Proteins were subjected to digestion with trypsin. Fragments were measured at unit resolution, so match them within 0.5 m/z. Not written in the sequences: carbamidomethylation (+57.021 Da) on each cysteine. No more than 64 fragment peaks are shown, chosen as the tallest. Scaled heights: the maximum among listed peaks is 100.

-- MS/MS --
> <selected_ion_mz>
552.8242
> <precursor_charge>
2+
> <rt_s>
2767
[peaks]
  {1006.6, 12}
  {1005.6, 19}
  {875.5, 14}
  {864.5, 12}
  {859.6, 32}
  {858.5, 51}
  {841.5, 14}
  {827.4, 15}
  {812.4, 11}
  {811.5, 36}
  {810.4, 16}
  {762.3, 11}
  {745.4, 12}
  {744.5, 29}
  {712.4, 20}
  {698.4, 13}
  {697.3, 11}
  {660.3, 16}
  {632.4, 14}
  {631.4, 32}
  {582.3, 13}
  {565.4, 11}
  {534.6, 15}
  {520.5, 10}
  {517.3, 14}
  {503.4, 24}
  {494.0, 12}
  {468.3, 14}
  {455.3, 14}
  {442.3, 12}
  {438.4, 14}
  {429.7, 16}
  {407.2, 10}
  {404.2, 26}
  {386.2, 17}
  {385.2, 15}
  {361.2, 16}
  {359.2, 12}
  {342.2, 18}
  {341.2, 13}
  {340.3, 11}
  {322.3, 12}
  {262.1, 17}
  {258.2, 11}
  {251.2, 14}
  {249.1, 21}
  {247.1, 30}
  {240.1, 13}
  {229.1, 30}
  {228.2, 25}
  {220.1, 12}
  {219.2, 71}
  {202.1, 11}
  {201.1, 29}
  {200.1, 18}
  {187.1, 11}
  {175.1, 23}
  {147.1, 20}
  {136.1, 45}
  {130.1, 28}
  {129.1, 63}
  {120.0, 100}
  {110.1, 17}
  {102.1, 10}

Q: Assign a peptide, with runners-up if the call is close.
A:
#1 VFNINLKEK	confident

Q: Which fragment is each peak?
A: y(1) +K (147.1) | y(3) +KE (404.2) | y(4) +L (517.3) | y(5) +N (631.4) | y(6) +I (744.5) | y(7) +N (858.5) | y(8) +F (1005.6) | y(8)++ (503.4) | b(2) +VF (247.1) | b(3) +N (361.2) | y(1)-H2O (129.1) | y(3)-H2O (386.2) | y(7)-NH3 (841.5) | b(2)-H2O (229.1) | b(7)-H2O (811.5) | a(2) (219.2) | Imm-F (120.0) | y(5) iso1 (632.4) | y(6) iso1 (745.4) | y(7) iso1 (859.6) | y(8) iso1 (1006.6)